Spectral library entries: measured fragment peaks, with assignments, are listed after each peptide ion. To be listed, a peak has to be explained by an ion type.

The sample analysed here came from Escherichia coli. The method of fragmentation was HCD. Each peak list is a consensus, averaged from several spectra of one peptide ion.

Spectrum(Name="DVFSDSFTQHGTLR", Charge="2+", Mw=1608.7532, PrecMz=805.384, ions=[(120.081, 100, "F immonium"), (175.119, 33, "y1+"), (187.108, 91, "a2+"), (215.103, 57, "b2+"), (215.139, 8, "int. TL"), (288.203, 8, "y2+"), (362.171, 18, "b3+"), (389.250, 8, "y3+"), (446.273, 46, "y4+"), (449.203, 17, "b4+"), (523.773, 21, "y9++"), (581.287, 12, "y10++"), (583.333, 46, "y5+"), (624.802, 18, "y11++"), (689.334, 12, "y12-H2O++"), (698.336, 29, "y12++"), (711.392, 24, "y6+"), (796.383, 7, "precursor-H2O++"), (796.878, 10, "precursor-NH3++"), (812.437, 51, "y7+"), (959.510, 27, "y8+"), (1046.540, 45, "y9+"), (1161.565, 32, "y10+"), (1231.582, 7, "y11-NH3+"), (1248.598, 52, "y11+"), (1395.657, 22, "y12+")])
Confidence in the match: almost certain, 99%

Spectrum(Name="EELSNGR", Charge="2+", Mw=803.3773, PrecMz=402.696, ions=[(84.045, 29, "E-H2O immonium"), (86.097, 100, "L/I immonium"), (87.056, 6, "N immonium"), (102.055, 18, "a1+"), (112.087, 10, "R-NH3 immonium"), (158.093, 8, "y1-NH3+"), (175.119, 49, "y1+"), (231.098, 13, "a2+"), (232.141, 10, "y2+"), (241.082, 10, "b2-H2O+"), (346.183, 13, "y3+"), (433.216, 50, "y4+"), (546.300, 22, "y5+")])
Confidence in the match: almost certain, 99%

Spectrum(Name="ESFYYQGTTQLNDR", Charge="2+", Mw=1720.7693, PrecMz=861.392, ions=[(120.081, 87, "F immonium"), (136.076, 100, "Y immonium"), (175.119, 52, "y1+"), (199.072, 22, "b2-H2O+"), (200.139, 21, "int. LN-CO"), (217.082, 19, "b2+"), (228.135, 14, "int. LN"), (283.143, 22, "int. FY-CO"), (311.138, 16, "int. FY"), (346.140, 54, "b3-H2O+"), (364.151, 30, "b3+"), (404.189, 18, "y3+"), (517.276, 18, "y4+"), (746.376, 24, "y6+"), (847.428, 15, "y7+"), (904.449, 96, "y8+"), (1015.487, 24, "y9-NH3+"), (1032.508, 57, "y9+"), (1195.571, 66, "y10+"), (1358.638, 18, "y11+")])
Confidence in the match: almost certain, 99%

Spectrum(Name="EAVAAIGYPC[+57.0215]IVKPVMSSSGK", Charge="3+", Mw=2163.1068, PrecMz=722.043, ions=[(129.103, 25, "y1-H2O+"), (136.076, 38, "Y immonium"), (147.113, 11, "y1+"), (157.134, 15, "int. AI-CO"), (173.092, 39, "a2+"), (183.077, 24, "b2-H2O+"), (185.129, 12, "int. AI"), (201.087, 100, "b2+"), (204.135, 13, "y2+"), (258.091, 36, "int. PC[+57.0215]"), (282.145, 49, "b3-H2O+"), (291.167, 11, "y3+"), (300.155, 38, "b3+"), (353.182, 50, "b4-H2O+"), (371.173, 31, "int. PC[+57.0215]I"), (424.219, 22, "b5-H2O+"), (442.228, 17, "b5+"), (465.231, 13, "y5+"), (470.244, 24, "int. PC[+57.0215]IV"), (596.271, 11, "y6+"), (646.839, 11, "y12++"), (776.897, 20, "y14++"), (792.392, 78, "y8+"), (805.408, 53, "y15++"), (861.950, 30, "y16++"), (897.469, 17, "y17++"), (920.487, 38, "y9+"), (932.987, 14, "y18++"), (1019.556, 38, "y10+"), (1132.640, 18, "y11+"), (1292.670, 12, "y12+"), (1389.724, 60, "y13+")])
Confidence in the match: almost certain, 99%